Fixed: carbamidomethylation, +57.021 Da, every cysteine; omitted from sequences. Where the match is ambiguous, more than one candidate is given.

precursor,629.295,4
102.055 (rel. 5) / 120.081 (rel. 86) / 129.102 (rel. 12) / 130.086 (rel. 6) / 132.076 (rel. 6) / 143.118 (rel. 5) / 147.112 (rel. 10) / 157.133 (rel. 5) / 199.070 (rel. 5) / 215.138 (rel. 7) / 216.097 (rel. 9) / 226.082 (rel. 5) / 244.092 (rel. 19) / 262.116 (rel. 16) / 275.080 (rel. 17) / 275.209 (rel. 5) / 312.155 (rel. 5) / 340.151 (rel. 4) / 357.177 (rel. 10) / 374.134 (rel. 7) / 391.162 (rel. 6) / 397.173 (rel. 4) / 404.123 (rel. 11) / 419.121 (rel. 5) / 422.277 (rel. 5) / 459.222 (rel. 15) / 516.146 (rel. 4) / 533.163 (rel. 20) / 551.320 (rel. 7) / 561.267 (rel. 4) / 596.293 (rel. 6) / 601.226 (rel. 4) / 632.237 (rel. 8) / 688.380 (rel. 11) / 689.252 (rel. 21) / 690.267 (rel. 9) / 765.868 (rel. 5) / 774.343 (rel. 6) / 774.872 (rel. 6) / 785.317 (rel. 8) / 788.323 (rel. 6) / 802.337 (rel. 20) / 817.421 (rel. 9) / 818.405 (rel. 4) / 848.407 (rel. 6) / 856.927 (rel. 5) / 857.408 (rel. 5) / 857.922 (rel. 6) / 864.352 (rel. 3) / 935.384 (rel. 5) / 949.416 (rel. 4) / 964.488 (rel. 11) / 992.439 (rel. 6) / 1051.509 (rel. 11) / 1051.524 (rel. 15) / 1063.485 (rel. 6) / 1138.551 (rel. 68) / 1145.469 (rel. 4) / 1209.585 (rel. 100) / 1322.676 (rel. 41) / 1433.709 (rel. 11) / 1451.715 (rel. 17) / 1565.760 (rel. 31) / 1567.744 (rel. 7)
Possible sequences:
* NCEEVGLFNELASSFEHEFKK	secure
PTMs: only the fixed ones; Elemental formula: C111H164N28O37S; Monoisotopic mass: 2513.1533 Da; Explained intensity: 82%; Measured neutral mass: 2513.151 Da; Stretches of unproven order: N1-C2
Fragment annotation: 102.055 imm(E) | 120.081 imm(F) | 129.102 y1-18 | 130.086 y1-17 | 147.112 y1 | 216.097 internal NE-28 | 226.082 internal NE-18 | 244.092 internal NE | 262.116 internal FN | 275.080 b2 | 275.209 y2 | 357.177 internal NEL | 391.162 internal FNE | 404.123 b3 | 419.121 internal CEE | 422.277 y3 | 516.146 b4-17 | 533.163 b4 | 551.320 y4 | 561.267 y9-17^2 | 596.293 y10-18^2 | 632.237 b5 | 688.380 y5 | 689.252 b6 | 774.343 a7 | 774.872 y13-17^2 | 785.317 b7-17 | 802.337 b7 | 817.421 y6 | 848.407 y14-17^2 | 856.927 y14^2 | 949.416 b8 | 964.488 y7 | 1051.524 y8 | 1138.551 y9 | 1209.585 y10 | 1322.676 y11 | 1433.709 y12-18 | 1451.715 y12 | 1565.760 y13

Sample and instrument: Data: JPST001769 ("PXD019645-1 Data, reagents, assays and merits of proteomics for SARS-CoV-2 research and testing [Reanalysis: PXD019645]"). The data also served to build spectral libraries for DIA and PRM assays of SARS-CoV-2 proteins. The proteins had been digested by trypsin. Instrument = Orbitrap Fusion Lumos.